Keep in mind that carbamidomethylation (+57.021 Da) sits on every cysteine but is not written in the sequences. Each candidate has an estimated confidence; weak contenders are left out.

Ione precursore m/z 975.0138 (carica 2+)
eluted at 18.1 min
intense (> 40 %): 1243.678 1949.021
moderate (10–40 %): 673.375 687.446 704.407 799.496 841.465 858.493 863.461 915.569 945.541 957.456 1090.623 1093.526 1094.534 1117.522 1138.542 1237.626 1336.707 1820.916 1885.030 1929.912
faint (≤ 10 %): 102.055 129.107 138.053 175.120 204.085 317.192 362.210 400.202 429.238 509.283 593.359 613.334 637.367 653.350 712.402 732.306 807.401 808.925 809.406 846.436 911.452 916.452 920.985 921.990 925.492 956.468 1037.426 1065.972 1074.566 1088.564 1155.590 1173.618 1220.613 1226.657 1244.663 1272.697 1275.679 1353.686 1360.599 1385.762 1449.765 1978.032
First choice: VSQGQLVVM[Oxidation]QPEKFQSK (high)
Modifications: oxidation on M9
Elemental formula: C85H141N23O27S
Theoretical neutral mass: 1948.0088 Da
Cleavages seen: 8 of 16
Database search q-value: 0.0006
Protein match: Protein disulfide-isomerase A4 (PDIA4, P13667)
Observed mass: 1948.013 Da
Order not shown by the fragments: S2-Q5, M9-Q10, P11-E12, K13-F14, Q15-K17
Marked peaks: 102.055 = immonium E, 362.210 = y3, 613.334 = b6, 637.367 = y5, 712.402 = b7, 808.925 = y14-H2O++, 809.406 = y14-NH3++, 846.436 = y7-NH3, 863.461 = y7, 925.492 = y16++, 1074.566 = y9-CH4SO, 1138.542 = y9, 1220.613 = y10-NH3, 1237.626 = y10, 1272.697 = y11-CH4SO, 1336.707 = y11, 1449.765 = y12, 1949.021 = prec

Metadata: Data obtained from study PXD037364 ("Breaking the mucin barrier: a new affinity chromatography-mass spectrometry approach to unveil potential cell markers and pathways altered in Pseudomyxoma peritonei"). The study's record names Homo sapiens and Trypanosoma cruzi cruzi. Digestion was done with trypsin. The spectra were recorded on TripleTOF 6600.